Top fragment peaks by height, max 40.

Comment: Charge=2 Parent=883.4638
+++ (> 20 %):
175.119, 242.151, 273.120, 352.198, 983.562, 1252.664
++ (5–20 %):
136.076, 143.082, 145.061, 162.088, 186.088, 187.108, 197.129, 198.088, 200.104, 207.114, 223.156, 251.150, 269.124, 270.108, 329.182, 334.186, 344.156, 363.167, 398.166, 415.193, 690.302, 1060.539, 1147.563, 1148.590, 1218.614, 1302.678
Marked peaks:
  983.562 y10
  1252.664 y13
  273.120 SGQ internal
  175.119 y1
  242.151 b3
  270.108 PGD internal
  187.108 VS internal
  143.082 b2
  145.061 SG internal
  329.182 b4
  398.166 QPGD internal
  344.156 NASA internal
  186.088 GQ internal
Possible peptides:
1. AAVSGQPGDPNASAAALLR (90%)
Elemental formula: C74H124N24O26
Theoretical neutral mass: 1764.9119 Da
Matched intensity: 65%
Measured neutral mass: 1764.913 Da
Stretches of unproven order: G5-Q6, P7-D9, P10-L18

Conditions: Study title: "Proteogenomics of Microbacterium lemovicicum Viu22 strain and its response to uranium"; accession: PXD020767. organism=Microbacterium sp. LEw-1055. The sample: strain: Viu22. Proteins were proteolysed with trypsin. Mass spectrometer used: Q Exactive HF.